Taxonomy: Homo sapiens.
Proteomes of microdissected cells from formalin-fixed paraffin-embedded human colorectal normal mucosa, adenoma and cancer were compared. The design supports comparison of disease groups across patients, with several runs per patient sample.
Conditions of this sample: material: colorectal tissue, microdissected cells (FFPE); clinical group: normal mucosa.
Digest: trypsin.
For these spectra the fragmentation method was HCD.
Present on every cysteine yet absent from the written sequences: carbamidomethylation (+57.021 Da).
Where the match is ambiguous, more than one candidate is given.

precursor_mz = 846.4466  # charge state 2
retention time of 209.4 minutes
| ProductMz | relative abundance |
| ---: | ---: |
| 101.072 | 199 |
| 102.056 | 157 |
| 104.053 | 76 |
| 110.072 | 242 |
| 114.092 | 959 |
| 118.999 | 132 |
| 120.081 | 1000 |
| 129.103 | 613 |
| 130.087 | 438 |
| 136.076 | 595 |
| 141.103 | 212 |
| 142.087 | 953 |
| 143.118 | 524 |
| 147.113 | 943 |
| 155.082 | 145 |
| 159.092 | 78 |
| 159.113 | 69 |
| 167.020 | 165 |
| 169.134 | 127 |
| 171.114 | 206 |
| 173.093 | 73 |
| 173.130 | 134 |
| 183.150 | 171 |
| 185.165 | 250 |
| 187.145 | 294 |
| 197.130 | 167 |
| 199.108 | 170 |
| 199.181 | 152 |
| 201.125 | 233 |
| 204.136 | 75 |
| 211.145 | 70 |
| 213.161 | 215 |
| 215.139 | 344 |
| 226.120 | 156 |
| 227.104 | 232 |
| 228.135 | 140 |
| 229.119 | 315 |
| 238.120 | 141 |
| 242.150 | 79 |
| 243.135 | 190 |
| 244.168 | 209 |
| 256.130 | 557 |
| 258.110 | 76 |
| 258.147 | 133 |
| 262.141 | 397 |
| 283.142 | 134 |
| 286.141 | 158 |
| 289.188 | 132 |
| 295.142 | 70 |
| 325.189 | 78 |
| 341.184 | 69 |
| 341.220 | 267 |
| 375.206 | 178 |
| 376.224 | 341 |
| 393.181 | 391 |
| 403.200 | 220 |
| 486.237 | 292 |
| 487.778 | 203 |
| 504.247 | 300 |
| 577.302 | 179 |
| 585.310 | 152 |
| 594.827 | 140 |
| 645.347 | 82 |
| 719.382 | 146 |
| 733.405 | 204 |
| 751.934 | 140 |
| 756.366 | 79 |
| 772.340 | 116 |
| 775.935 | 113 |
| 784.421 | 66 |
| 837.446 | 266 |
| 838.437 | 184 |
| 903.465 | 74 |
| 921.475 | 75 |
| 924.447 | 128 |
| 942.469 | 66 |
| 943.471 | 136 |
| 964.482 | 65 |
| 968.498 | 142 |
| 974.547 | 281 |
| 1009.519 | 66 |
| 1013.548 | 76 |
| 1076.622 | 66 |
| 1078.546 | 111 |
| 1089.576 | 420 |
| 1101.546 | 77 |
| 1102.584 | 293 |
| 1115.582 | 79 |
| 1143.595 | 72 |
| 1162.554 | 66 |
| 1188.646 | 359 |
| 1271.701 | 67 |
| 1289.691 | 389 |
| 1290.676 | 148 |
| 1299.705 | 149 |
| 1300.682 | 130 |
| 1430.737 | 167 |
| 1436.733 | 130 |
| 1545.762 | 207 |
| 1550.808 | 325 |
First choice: (ac)-VNFTVDQIRAIMDK [0.99]
Mods: acetylation on the N-terminus
Formula: C74H122N20O23S
Calculated mass: 1690.8712 Da
Explained intensity: 54%
What each peak is: 147.113 is y1, 262.141 is y2, 393.181 is y3, 577.302 is y5, 733.405 is y6, 974.547 is y8, 487.778 is y8(2+), 1089.576 is y9, 1188.646 is y10, 594.827 is y10(2+), 1289.691 is y11, 645.347 is y11(2+), 1550.808 is y13, 142.087 is b1, 256.130 is b2, 403.200 is b3, 504.247 is b4, 1115.582 is b9, 1299.705 is b11, 1430.737 is b12, 1545.762 is b13, 129.103 is y1-H2O, 130.087 is y1-NH3, 238.120 is b2-H2O, 486.237 is b4-H2O, 585.310 is b5-H2O, 942.469 is b8-NH3, 114.092 is a1, 228.135 is a2, 375.206 is a3, 837.446 is parent-H2O(2+), 173.130 is internal TV-CO, 201.125 is internal TV, 242.150 is internal QI, 101.072 is Imm-Q, 104.053 is Imm-M, 120.081 is Imm-F